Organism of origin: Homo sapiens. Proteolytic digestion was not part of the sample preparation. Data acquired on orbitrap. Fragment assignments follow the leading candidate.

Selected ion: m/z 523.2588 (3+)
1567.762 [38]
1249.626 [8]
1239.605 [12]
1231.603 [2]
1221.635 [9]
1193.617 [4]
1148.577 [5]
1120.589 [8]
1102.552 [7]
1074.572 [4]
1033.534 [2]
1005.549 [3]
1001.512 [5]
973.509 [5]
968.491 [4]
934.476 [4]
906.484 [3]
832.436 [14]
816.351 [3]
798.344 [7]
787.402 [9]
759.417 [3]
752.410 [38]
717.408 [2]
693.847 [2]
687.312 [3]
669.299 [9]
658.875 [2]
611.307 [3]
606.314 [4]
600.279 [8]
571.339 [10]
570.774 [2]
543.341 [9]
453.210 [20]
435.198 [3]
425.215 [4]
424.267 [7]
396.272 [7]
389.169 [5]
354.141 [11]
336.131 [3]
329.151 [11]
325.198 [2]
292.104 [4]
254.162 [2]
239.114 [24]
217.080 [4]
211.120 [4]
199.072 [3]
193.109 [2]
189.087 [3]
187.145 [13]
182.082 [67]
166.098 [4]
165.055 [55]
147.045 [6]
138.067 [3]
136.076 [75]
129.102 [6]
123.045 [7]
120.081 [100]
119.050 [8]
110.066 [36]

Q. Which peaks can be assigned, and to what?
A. immonium F at 120.081 | immonium Y at 136.076 | y1 at 182.082 | prec at 1567.762 | y6 at 752.410 | b2 at 239.114 | b4 at 453.210 | b11 at 1239.605 | b3 at 354.141 | y2 at 329.151 | PRAVF internal at 571.339 | b6-H2O at 669.299 | b5 at 600.279 | b7-H2O at 798.344 | PRAV internal at 424.267 | a4 at 425.215 | TD internal at 217.080 | a2 at 211.120 | y8 at 968.491 | b6 at 687.312 | b7 at 816.351 | b4-H2O at 435.198 | TD-CO internal at 189.087 | b11-H2O++ at 611.307 | TD-H2O internal at 199.072 | b3-H2O at 336.131 | b10++ at 570.774 | PR internal at 254.162 | b12++ at 693.847 | PRA internal at 325.198

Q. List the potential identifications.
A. HTDVFSEPRAVFY (secure, 99%)

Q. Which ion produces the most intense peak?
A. mz=120.081; ion=immonium F; description=the immonium ion of phenylalanine

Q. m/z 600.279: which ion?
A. At m/z 600.279 the ion is b5, which denotes the first 5 residues (HTDVF), charge 1+.